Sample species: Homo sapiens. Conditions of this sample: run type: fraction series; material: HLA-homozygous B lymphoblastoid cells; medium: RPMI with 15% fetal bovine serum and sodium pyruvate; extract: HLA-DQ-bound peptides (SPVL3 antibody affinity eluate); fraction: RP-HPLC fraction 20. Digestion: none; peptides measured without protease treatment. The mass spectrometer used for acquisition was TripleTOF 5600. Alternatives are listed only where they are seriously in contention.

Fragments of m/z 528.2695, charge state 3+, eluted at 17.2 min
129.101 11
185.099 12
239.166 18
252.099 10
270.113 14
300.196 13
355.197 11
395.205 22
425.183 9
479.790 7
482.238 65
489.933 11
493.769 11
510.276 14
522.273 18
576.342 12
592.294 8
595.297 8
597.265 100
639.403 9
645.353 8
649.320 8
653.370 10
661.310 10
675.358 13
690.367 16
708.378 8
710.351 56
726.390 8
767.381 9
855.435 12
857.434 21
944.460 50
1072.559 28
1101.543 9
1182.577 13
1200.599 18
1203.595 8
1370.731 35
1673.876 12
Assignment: DPGLQKSFLDSGYR
Posterior probability: 99%
Modifications: none
Precursor mass error: +5.0 ppm
Share of listed intensity explained: 69%
Cleavages seen: 10 of 13
Protein: Vinculin (VCL, P18206)
Taxon: Homo sapiens
Identified fragments:
y5: 597.265
y4: 482.238
y6: 710.351
y8: 944.460
y12: 1370.731
y9: 1072.559
y3: 395.205
y7: 857.434
precursor-H2O+++: 522.273
y10: 1200.599
b3: 270.113
y10-H2O: 1182.577
b8-H2O: 855.435
b9++: 493.769
b3-H2O: 252.099
b10: 1101.543
b7: 726.390
b7-H2O: 708.378
y10-NH3++: 592.294